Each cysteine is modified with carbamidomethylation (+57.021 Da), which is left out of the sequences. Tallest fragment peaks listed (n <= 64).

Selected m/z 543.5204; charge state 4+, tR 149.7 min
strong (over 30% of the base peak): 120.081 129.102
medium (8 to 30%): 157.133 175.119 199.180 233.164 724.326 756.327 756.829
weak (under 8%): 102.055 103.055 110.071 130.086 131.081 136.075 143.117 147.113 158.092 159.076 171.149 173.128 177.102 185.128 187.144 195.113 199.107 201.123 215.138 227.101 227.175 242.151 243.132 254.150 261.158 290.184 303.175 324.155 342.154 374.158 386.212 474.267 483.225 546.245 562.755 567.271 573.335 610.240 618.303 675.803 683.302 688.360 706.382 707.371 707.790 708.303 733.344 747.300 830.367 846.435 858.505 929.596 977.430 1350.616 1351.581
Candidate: FLTGIKPPEFFFHCM[+15.9949]AGR (0.90)
Modifications: oxidation on M15; Formula: C102H147N25O24S2; Theoretical neutral mass: 2170.0492 Da; Intensity explained: 50%; Taxon: Homo sapiens; Measured neutral mass: 2170.052 Da; Stretches of unproven order: F1-L2, T3-K6, P7-F12, C14-M15, A16-G17
Identified fragments: y1 = 175.119, y3 = 303.175, y5 = 610.240, y6 = 747.300, y12^2 = 756.327, b2 = 261.158, y1-17 = 158.092, y4-64 = 386.212, y5-64 = 546.245, y6-64 = 683.302, y7-64 = 830.367, y8-64 = 977.430, y12-64^2 = 724.326, a2 = 233.164, internal-PPE = 324.155, Imm-E = 102.055, Imm-H = 110.071, Imm-F = 120.081, y12^2 iso1 = 756.829

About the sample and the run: The sample is from Homo sapiens. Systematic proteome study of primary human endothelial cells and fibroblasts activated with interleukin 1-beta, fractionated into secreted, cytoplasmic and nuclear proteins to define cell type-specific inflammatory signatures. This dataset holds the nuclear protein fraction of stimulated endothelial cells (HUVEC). Sample details: strain: HUVEC (primary human umbilical vein endothelial cells); material: endothelial cells; treatment: interleukin 1-beta; extract: nuclear protein fraction; method: label-free DDA, Q Exactive. Enzyme: trypsin. Fragmented by HCD.